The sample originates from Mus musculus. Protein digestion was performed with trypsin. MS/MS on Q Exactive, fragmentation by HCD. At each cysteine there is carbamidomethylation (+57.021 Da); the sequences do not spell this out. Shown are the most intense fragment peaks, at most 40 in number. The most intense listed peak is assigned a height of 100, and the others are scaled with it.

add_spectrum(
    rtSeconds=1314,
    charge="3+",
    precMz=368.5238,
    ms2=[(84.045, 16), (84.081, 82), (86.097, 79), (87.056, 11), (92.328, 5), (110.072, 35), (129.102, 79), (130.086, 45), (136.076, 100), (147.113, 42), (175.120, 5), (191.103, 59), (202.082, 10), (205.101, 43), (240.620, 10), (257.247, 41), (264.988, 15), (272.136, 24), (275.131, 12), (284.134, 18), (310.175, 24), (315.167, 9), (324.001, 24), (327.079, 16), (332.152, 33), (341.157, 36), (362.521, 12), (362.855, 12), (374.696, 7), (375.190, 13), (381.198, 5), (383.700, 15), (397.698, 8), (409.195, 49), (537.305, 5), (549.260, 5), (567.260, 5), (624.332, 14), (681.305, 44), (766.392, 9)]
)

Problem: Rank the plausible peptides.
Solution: {"RDHASNIYK": "90%"}

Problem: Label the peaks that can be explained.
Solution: K-NH3 immonium at 84.08, L/I immonium at 86.10, N immonium at 87.06, H immonium at 110.07, y1-H2O at 129.10, y1-NH3 at 130.09, Y immonium at 136.08, y1 at 147.11, internal SN at 202.08, b3 2+ at 205.10, b4 2+ at 240.62, b2 at 272.14, b5-H2O 2+ at 275.13, b5 2+ at 284.13, y2 at 310.18, internal SNI at 315.17, b6-H2O 2+ at 332.15, b6 2+ at 341.16, prec-H2O 3+ at 362.52, prec-H2O 3+ isotope at 362.86, a3 at 381.20, b7 2+ at 397.70, b3 at 409.20, y4 at 537.31, b5-H2O at 549.26, b5 at 567.26, y5 at 624.33, b6 at 681.31

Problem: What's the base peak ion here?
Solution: For m/z 136.076, the assignment is Y immonium: the immonium ion of tyrosine.